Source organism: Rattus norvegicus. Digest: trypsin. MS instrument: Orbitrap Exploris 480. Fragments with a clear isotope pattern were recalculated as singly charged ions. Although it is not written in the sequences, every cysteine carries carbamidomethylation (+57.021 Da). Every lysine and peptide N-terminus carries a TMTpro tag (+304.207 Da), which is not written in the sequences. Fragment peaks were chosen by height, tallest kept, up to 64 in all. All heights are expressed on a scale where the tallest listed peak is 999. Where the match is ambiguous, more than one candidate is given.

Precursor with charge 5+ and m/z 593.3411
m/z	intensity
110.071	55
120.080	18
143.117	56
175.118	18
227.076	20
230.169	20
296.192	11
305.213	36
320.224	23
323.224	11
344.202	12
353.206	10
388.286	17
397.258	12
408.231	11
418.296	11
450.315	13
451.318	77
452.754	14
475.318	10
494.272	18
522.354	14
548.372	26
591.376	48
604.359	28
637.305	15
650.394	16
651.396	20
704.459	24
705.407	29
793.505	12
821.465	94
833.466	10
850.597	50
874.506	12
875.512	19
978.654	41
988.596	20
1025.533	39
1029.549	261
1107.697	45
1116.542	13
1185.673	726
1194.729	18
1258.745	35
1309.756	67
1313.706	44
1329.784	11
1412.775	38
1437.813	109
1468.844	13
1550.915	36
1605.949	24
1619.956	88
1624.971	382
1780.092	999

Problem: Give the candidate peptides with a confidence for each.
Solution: LKQESDQLVLNQHPASDK
Confidence: almost certain
Runners-up: none

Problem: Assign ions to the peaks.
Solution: 110.071 is Imm-H, 305.213 is cleaved tag, 418.296 is b(1), 451.318 is y(1), 821.465 is y(5), 850.597 is b(2), 978.654 is b(3), 1107.697 is b(4), 1194.729 is b(5), 1309.756 is b(6), 1313.706 is y(9), 1412.775 is y(10), 1437.813 is b(7)

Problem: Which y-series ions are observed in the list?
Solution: y1, y5, y9 and y10.

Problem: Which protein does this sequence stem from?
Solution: Desmoplakin (Dsp, F1LMV6), residues 336 to 353.

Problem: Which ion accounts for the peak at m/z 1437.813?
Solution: The signal at m/z 1437.813 is annotated b(7): the first 7 residues (LKQESDQ), charge 1+.

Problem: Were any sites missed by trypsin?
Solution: The enzyme failed to cut after K2, giving a count of 1.